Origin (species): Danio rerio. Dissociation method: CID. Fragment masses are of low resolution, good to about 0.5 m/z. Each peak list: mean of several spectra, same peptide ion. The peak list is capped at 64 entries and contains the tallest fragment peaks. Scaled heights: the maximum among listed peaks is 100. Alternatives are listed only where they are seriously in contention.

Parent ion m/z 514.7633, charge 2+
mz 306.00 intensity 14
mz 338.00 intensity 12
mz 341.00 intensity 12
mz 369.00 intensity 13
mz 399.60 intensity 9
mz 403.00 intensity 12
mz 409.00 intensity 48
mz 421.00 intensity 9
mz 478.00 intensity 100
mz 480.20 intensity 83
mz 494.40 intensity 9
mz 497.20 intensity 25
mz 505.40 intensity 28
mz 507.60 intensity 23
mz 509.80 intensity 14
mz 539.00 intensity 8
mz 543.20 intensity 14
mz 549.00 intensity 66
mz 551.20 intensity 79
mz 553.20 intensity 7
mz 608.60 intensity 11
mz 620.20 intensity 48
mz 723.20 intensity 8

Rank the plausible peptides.
Q(pyro)LLAAAGDMR
Posterior probability: 0.99

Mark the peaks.
- 306.00: y2
- 338.00: b3
- 403.00: y3-H2O or y8++
- 409.00: b4
- 421.00: y3
- 478.00: y4
- 480.20: b5
- 549.00: y5
- 551.20: b6
- 620.20: y6
- 723.20: b8

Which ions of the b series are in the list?
b3, b4, b5, b6 and b8.

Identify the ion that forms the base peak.
m/z 478.00 is y4: the last 4 residues (GDMR), charge 1+.